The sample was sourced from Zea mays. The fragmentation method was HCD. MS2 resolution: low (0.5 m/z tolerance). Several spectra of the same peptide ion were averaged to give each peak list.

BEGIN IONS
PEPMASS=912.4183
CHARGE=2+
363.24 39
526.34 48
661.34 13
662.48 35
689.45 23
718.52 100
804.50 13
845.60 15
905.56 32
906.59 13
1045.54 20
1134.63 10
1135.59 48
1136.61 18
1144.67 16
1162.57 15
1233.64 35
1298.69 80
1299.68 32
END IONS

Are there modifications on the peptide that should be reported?
The answer is no.

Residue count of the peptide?
The peptide is 17 residues long.

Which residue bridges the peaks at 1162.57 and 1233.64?
A difference of 71.07 is observed; it matches alanine (A), residue mass 71.04.

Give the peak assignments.
363.24 → y3
526.34 → b5
661.34 → a6
662.48 → y6
689.45 → b6
718.52 → y13++
804.50 → b7
905.56 → y9
906.59 → y9 13C
1045.54 → b10-H2O
1134.63 → a11
1135.59 → y11
1136.61 → y11 13C
1144.67 → b11-H2O
1162.57 → b11
1233.64 → b12
1298.69 → y12
1299.68 → y12 13C

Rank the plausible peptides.
STSLHYDDGSVAIDSEK 99%